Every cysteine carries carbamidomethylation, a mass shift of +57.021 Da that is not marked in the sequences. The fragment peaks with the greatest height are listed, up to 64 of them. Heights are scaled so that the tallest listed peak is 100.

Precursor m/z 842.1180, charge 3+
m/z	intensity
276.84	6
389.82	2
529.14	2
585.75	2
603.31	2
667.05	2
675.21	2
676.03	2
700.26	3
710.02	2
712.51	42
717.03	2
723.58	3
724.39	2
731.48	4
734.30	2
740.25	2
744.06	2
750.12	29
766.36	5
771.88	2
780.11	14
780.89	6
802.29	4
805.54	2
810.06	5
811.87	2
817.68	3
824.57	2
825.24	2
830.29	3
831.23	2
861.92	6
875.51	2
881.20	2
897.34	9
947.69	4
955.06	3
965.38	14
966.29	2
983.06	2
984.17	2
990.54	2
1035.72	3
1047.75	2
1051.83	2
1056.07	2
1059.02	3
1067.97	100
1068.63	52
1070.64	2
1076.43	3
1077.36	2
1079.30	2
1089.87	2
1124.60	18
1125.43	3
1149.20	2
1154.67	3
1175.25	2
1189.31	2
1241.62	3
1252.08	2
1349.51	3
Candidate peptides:
* LYIPEQMGM(+15.99)RNPIYATSIGLIK (leaning, 70%)
* LYIPEQM(+15.99)GMRNPIYATSIGLIK (doubtful, 30%)
These differ only in where the modification sits.
Protein match: Cell division protein FtsA (ftsA, A0A2T5IR26)
Peak labels, taking the likeliest candidate: y19++ 1067.97; y19+++ 712.51; y20+++ 750.12; y20++ 1124.60; b13++ 780.11; y9 965.38; b15++ 897.34; b14++ 861.92; b2 276.84; y8 802.29; y7 731.48; y19-H2O++ 1059.02; y17++ 955.06; b19++ 1076.43; b11 1349.51; y9 iso1 966.29; b9 1079.30

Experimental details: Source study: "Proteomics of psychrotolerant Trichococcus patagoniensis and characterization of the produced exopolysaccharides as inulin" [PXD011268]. The sample was sourced from Trichococcus patagoniensis. Sample conditions: strain: DSM 18806T; material: cells; treatment: growth at 0 °C; extract: French press lysate, in-gel tryptic digest; fraction: gel slice b. Proteolysis: trypsin. Fragmentation: CID; instrument: LTQ Orbitrap. Fragment masses are of low resolution, good to about 0.5 m/z.